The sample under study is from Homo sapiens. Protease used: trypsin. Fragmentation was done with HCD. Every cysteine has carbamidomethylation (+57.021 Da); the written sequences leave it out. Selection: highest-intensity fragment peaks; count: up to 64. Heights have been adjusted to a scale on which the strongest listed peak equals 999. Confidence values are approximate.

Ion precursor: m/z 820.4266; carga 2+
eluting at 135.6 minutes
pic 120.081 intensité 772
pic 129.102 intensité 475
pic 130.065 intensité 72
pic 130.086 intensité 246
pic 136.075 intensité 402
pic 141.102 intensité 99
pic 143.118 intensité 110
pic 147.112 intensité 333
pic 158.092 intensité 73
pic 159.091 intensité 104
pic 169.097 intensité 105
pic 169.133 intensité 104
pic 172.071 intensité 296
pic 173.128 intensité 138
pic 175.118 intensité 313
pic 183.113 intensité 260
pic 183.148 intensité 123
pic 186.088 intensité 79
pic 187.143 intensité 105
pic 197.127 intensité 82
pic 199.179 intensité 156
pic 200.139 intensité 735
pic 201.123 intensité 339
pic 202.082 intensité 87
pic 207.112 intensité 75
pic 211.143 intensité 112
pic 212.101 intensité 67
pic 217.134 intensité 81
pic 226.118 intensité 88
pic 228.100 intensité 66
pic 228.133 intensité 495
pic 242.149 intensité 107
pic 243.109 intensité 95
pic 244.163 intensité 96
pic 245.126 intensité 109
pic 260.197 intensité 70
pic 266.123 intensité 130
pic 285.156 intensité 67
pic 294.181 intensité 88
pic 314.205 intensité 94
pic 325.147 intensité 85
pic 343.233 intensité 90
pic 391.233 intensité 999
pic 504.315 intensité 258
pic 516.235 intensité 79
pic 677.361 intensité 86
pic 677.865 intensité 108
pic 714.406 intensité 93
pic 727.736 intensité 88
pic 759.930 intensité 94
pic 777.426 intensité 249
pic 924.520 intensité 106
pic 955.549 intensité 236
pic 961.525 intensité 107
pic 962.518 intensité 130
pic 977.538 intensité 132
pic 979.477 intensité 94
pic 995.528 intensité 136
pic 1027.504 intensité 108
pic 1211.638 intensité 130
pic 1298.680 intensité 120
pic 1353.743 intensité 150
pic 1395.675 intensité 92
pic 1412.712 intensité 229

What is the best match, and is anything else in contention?
NLNSSFSISWLPFK (99%)

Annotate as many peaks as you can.
120.081 immonium F | 129.102 y1-H2O | 130.086 y1-NH3 | 147.112 y1 | 159.091 immonium W | 173.128 internal SI-CO | 183.113 internal SI-H2O | 183.148 internal LP-CO | 200.139 a2 | 201.123 internal SI | 202.082 internal NS | 211.143 internal LP | 217.134 internal PF-CO | 228.133 b2 | 245.126 internal PF | 294.181 y2 | 325.147 b3-NH3 | 391.233 y3 | 504.315 y4 | 516.235 b5 | 777.426 y6 | 977.538 y8 | 1211.638 y10 | 1298.680 y11 | 1395.675 y12-NH3 | 1412.712 y12